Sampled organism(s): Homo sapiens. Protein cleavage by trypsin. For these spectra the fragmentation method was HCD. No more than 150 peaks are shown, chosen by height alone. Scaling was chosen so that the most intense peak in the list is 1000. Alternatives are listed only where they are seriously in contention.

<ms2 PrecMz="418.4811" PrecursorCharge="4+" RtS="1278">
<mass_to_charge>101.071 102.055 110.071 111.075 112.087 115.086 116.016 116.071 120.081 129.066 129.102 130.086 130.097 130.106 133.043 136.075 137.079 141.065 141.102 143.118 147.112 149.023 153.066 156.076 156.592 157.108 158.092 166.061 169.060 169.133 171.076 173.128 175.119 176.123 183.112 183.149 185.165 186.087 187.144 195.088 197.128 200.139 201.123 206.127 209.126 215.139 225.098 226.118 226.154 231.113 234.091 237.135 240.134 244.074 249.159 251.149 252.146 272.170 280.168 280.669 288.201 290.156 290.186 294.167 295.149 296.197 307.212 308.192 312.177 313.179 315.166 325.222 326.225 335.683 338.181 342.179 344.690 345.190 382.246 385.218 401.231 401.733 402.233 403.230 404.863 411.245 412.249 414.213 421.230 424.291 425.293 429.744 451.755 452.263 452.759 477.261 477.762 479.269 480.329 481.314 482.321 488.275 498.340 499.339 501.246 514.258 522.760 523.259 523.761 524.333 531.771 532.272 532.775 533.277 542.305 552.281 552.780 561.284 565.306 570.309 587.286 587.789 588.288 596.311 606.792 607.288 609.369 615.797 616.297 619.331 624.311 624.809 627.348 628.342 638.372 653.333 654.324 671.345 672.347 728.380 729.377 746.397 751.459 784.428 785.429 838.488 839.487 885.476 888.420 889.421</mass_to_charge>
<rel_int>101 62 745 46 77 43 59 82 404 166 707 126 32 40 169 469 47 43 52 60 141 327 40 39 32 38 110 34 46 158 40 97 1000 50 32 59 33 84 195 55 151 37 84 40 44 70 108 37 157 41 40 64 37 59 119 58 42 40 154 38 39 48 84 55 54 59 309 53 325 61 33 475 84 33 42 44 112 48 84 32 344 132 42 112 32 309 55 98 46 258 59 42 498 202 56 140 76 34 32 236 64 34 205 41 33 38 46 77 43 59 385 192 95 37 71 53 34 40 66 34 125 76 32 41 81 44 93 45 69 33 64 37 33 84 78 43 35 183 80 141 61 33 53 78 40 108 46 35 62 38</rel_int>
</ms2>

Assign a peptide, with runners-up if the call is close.
- KPVVGQC(cam)TIERLDR, 99%

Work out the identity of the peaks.
101.071 imm(Q) | 102.055 imm(E) | 112.087 imm(R-NH3) | 133.043 imm(C(cam)) | 157.108 y1-H2O | 158.092 y1-NH3 | 175.119 y1 | 176.123 y1 isotope | 209.126 b2-NH3 | 226.154 b2 | 280.168 y4²⁺ | 280.669 y4²⁺ isotope | 296.197 internal PVV | 307.212 b3-H2O | 325.222 b3 | 326.225 b3 isotope | 335.683 y5-H2O²⁺ | 344.690 y5²⁺ | 345.190 y5²⁺ isotope | 385.218 y3-H2O | 401.231 y6²⁺ | 401.733 y6²⁺ isotope | 402.233 y6²⁺ 2nd isotope | 403.230 y3 | 424.291 b4 | 425.293 b4 isotope | 451.755 y7²⁺ | 481.314 b5 | 482.321 b5 isotope | 514.258 internal ERLD | 522.760 y8-H2O²⁺ | 523.259 y8-NH3²⁺ | 523.761 y8-NH3²⁺ isotope | 531.771 y8²⁺ | 532.272 y8²⁺ isotope | 532.775 y8²⁺ 2nd isotope | 533.277 y8²⁺ 3rd isotope | 542.305 y4-NH3 | 587.286 y9-NH3²⁺ | 587.789 y9-NH3²⁺ isotope | 588.288 y9-NH3²⁺ 2nd isotope | 609.369 b6 | 615.797 y10-NH3²⁺ | 624.311 y10²⁺ | 624.809 y10²⁺ isotope | 671.345 y5-NH3 | 672.347 y5-NH3 isotope | 784.428 y6-NH3 | 785.429 y6-NH3 isotope | 885.476 y7-NH3

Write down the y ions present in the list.
y1, y3, y4, y5, y6, y7, y8 and y10.